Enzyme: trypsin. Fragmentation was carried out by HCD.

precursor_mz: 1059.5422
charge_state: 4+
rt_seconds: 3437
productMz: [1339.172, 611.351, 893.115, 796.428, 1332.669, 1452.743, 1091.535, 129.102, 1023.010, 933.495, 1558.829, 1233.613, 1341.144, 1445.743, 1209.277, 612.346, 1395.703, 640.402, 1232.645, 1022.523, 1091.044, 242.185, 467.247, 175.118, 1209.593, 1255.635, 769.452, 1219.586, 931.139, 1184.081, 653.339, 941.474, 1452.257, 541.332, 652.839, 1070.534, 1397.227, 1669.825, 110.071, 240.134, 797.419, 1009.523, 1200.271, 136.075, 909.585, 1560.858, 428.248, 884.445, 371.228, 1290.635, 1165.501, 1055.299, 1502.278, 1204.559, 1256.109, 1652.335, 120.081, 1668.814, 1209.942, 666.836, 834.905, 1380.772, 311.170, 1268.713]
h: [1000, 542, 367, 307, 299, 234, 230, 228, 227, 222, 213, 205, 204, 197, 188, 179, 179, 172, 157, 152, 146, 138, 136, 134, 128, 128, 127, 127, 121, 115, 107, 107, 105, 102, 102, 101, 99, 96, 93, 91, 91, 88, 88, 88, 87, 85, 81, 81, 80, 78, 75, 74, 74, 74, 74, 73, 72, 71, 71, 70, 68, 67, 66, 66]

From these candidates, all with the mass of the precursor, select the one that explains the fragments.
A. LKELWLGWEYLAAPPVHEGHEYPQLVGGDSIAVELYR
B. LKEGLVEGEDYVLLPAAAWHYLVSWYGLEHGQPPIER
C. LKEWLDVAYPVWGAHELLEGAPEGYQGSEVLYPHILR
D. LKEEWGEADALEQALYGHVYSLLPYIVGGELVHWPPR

Pick B, LKEGLVEGEDYVLLPAAAWHYLVSWYGLEHGQPPIER. Compare the matched b and y ions: 4 for A, 31 for B, 3 for C and 4 for D.

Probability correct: 0.99
Peak identities: 175.118 y(1), 611.351 y(5), 796.428 y(7), 933.495 y(8), 467.247 y(8)++, 1232.645 y(11), 1395.703 y(12), 1668.814 y(14), 834.905 y(14)++, 884.445 y(15)++, 1022.523 y(17)++, 1091.044 y(18)++, 1184.081 y(19)++, 1219.586 y(20)++, 1290.635 y(22)++, 1339.172 y(23)++, 893.115 y(23)+++, 1452.257 y(25)++, 242.185 b(2), 371.228 b(3), 428.248 b(4), 541.332 b(5), 640.402 b(6), 769.452 b(7), 1070.534 b(10), 1233.613 b(11), 1332.669 b(12), 666.836 b(12)++, 1445.743 b(13), 1558.829 b(14), 1502.278 b(26)++, 1055.299 precursor-NH3++++, 240.134 int(PAA), 311.170 int(PAAA), 110.071 Imm-H, 136.075 Imm-Y, 1669.825 y(14) isotope